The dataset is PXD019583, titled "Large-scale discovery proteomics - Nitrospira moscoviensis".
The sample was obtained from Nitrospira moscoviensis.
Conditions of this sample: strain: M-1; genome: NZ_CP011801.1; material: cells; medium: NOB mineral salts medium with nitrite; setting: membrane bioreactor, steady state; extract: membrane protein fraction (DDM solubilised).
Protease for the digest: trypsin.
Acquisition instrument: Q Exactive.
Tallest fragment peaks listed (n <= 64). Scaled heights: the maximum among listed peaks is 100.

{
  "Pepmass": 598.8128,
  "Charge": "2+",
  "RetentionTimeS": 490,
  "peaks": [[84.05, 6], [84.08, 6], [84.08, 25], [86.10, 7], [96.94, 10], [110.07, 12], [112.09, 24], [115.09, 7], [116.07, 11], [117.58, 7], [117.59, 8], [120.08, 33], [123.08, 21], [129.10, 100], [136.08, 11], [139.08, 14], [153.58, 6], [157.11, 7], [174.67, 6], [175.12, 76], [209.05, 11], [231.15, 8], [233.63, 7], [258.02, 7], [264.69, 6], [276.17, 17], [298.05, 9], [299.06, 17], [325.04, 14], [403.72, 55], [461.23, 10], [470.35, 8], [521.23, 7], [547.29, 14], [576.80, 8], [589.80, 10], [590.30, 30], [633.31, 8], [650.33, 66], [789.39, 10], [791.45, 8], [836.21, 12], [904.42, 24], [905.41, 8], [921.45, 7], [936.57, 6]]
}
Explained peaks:
m/z 175.12: y1
m/z 650.33: y6
m/z 403.72: y7++
m/z 276.17: b2
m/z 547.29: b4
m/z 921.45: b8
m/z 461.23: b8++
m/z 157.11: y1-H2O
m/z 633.31: y6-NH3
m/z 789.39: y7-NH3
m/z 904.42: b8-NH3
m/z 589.80: precursor-H2O++
m/z 590.30: precursor-NH3++
m/z 84.08: K-NH3 immonium
m/z 112.09: R-NH3 immonium
m/z 120.08: F immonium
m/z 136.08: Y immonium
Possible identities: {"FKDRPGGYTR": "high"}
Chemical formula: C53H81N17O15; Bonds covered: 5 of 9; Precursor neutral mass: 1195.611 Da